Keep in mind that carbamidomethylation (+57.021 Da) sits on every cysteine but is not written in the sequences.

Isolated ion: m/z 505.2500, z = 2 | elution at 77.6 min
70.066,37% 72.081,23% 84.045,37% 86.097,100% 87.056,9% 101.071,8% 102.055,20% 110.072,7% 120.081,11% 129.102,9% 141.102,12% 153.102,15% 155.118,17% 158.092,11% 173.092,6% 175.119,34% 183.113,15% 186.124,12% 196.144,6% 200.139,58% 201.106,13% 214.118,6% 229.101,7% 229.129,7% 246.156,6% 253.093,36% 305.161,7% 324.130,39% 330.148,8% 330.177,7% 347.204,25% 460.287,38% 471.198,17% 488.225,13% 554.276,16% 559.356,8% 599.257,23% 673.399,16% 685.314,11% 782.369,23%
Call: NIPMTMFR
Assignment confidence: 0.98
Also possible: none in contention
Chemical formula: C44H72N12O11S2
Error: -3.0 ppm
Precursor neutral mass: 1008.485 Da
Annotation:
imm. L/I 86.097
a(2) 200.139
imm. P 70.066
y(1) 175.119
y(6) 782.369
y(4) 554.276
internal PM-28 201.106
y(1)-17 158.092
y(5) 685.314
imm. F 120.081
a(1) 87.056
internal PMT 330.148
y(2)-17 305.161
internal PM 229.101
Likely also present: DHAFQIENVITAR (3+, m/z 505.26): y(2) 246.156, b(2) 253.093, b(3) 324.130, y(3) 347.204, y(4) 460.287, b(4) 471.198, y(5) 559.356, b(5) 599.257, y(6) 673.399

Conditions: The sample originates from Staphylococcus aureus. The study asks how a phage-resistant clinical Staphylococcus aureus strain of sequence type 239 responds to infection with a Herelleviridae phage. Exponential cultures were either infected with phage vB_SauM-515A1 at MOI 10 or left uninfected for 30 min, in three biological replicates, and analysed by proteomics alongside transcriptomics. Experimental condition: strain: SA191REV (sequence type 239); material: cells; medium: LB. The enzyme used for digestion was trypsin. Instrument used: Q Exactive HF.